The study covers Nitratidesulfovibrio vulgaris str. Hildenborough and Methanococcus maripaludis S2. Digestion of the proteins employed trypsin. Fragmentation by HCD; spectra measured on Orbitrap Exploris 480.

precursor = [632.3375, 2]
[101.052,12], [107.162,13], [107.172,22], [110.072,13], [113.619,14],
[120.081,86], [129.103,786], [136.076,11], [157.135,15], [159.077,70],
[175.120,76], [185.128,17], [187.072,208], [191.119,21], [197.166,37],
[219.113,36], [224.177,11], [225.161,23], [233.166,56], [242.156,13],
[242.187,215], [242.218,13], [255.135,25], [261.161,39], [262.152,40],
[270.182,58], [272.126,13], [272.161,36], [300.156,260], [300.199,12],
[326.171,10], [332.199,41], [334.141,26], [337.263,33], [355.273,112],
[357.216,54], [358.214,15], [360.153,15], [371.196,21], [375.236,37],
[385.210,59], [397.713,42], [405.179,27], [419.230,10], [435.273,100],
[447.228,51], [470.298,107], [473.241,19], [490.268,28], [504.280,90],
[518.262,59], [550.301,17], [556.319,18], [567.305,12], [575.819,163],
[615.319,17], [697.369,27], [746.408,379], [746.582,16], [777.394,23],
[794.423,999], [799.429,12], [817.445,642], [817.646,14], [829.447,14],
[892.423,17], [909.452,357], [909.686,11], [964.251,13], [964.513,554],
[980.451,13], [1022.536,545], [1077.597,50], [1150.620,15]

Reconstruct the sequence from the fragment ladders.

The precursor sits at m/z 632.3375 with charge 2+, so the neutral mass is 1262.660 Da.

y ions, from the C-terminus, starting at water plus a proton (19.018):
y1 175.120: +156.102 = R
y2 262.152: +87.032 = S
y3 375.236: +113.084 = L/I
y4 504.280: +129.044 = E
y6 746.408: +242.128 = maybe E + L/I, or K + N; order not shown
y7 817.445: +71.037 = A
y8 964.513: +147.068 = F
y9 1077.597: +113.084 = L/I
The last y ion falls 186.07 short of MH+, which corresponds to maybe W, or A + D, or E + G; order not shown

The b-ion series, read from the N-terminus, with a start of 1.007 (one proton):
b? 187.072: +186.065 = maybe W, or A + D, or E + G; order not shown
b? 300.156: +113.084 = L/I
b? 447.228: +147.072 = F
b? 518.262: +71.034 = A

These steps get as far as <gap 186.065>LFA<gap 242.128>ELSR, leaving the gaps open. Any L could be I.

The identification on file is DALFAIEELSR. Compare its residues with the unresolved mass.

186.065 Da is DA, whose residues add up to 186.064.
242.128 Da is IE, whose residues add up to 242.127.
The peptide's calculated mass is 1262.651 Da.

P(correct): 0.99
Matched peaks:
817.45,y7+
964.51,y8+
746.41,y6+
300.16,b3+
187.07,b2+
504.28,y4+
120.08,imm. F
175.12,y1+
159.08,a2+
518.26,b5+
447.23,b4+
1077.60,y9+
332.20,ALF internal
262.15,y2+
375.24,y3+
272.16,a3+
490.27,a5+
358.21,y3-NH3+
799.43,y7-H2O+
419.23,a4+
Apparently also in the isolation window: LKIDPFDLFR [z=2] - b2+ 242.19, b3+ 355.27, y3+ 435.27, b4+ 470.30, y4+ 550.30, y5+ 697.37, y6+ 794.42, b7+ 829.45, y7+ 909.45, y8+ 1022.54